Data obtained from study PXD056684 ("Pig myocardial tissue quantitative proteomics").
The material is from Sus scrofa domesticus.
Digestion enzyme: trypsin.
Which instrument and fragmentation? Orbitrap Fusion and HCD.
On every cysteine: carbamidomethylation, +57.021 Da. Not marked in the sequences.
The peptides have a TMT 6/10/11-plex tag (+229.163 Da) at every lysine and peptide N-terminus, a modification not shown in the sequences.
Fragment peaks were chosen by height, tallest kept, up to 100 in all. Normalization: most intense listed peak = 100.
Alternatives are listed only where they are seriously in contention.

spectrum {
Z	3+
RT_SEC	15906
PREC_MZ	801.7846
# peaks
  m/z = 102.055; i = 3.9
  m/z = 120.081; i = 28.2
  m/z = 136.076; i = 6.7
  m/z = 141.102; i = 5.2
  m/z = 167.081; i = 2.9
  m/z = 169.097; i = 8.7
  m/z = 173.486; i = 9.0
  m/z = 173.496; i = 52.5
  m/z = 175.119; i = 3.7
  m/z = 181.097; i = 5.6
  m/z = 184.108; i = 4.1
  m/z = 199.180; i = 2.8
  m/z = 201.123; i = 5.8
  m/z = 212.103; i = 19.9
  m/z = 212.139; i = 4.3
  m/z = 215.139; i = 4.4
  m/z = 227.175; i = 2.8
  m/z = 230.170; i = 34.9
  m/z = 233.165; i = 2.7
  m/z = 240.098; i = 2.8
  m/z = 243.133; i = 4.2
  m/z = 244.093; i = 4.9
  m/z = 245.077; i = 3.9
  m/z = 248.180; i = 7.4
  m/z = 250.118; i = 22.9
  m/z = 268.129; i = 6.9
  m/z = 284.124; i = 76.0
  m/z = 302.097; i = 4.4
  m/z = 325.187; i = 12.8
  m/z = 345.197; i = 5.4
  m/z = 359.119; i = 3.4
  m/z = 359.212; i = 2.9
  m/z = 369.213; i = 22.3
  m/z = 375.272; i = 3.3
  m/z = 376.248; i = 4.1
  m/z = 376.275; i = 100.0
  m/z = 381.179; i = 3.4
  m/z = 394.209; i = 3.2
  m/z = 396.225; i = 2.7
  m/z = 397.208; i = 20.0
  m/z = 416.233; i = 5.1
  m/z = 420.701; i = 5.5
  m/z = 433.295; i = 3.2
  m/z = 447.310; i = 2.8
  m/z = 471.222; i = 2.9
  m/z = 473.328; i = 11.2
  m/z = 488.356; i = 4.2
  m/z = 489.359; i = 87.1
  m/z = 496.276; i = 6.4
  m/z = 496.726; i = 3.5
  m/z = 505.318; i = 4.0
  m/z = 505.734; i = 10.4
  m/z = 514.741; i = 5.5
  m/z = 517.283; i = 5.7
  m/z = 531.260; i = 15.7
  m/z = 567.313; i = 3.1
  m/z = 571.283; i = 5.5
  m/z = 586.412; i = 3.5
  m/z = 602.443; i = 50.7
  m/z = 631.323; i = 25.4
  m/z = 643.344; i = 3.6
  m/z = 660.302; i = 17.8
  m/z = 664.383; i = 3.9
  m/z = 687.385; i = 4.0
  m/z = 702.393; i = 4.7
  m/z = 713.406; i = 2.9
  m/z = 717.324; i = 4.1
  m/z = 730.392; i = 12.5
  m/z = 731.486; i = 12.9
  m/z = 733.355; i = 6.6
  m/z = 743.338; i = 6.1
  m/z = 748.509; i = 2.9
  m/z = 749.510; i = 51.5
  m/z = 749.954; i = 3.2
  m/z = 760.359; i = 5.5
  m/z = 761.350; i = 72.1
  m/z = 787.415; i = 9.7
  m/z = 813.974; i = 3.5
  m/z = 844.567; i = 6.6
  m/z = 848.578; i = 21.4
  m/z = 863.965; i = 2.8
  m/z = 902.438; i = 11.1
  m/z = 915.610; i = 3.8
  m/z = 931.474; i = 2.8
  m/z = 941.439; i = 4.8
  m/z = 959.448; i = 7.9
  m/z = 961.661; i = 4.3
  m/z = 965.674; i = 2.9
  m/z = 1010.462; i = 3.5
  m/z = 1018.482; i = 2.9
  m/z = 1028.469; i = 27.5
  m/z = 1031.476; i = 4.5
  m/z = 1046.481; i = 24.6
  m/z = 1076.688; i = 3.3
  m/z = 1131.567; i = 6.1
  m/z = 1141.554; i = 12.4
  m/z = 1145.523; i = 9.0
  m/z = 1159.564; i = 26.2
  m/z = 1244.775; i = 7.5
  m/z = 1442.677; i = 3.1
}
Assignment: EGDETPTSIPADIVFIIK
ID confidence: 0.99
PTMs: only the fixed ones; Formula: C104[13C]8H181N21[15N]2O34; Calculated mass: 2402.3350 Da; Backbone bonds with an ion: 15 of 17; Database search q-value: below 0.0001; Measured neutral mass: 2402.332 Da; Residues the ladder does not order: P6-T7, P10-A11
Explained peaks: 102.055 imm(E), 120.081 imm(F), 141.102 int(PA-28), 169.097 int(PA), 199.180 int(II-28), 201.123 int(SI), 227.175 int(II), 230.170 cleaved tag, 245.077 int(DE), 284.124 int(PAD), 302.097 int(GDE), 359.212 b1, 369.213 int(SIPA), 376.275 y1, 397.208 int(IPAD), 416.233 b2, 489.359 y2, 496.276 int(PTSIP), 531.260 b3, 567.313 int(PTSIPA), 602.443 y3, 643.344 int(PADIVF), 660.302 b4, 733.355 a5, 743.338 b5-18, 749.510 y4, 761.350 b5, 848.578 y5, 941.439 b7-18, 959.448 b7, 961.661 y6, 1018.482 a8, 1028.469 b8-18, 1046.481 b8, 1076.688 y7, 1131.567 a9, 1141.554 b9-18, 1159.564 b9, 1244.775 y9, 1442.677 b12
Another precursor seems to contribute: DATNVGDEGGFAPNILENNEALELLK, charge 4, m/z 801.17; its peaks: 517.283 b3, 631.323 b4, 730.392 b5, 731.486 y4, 787.415 b6, 844.567 y5, 902.438 b7, 915.610 y6, 1031.476 b8, 1145.523 b10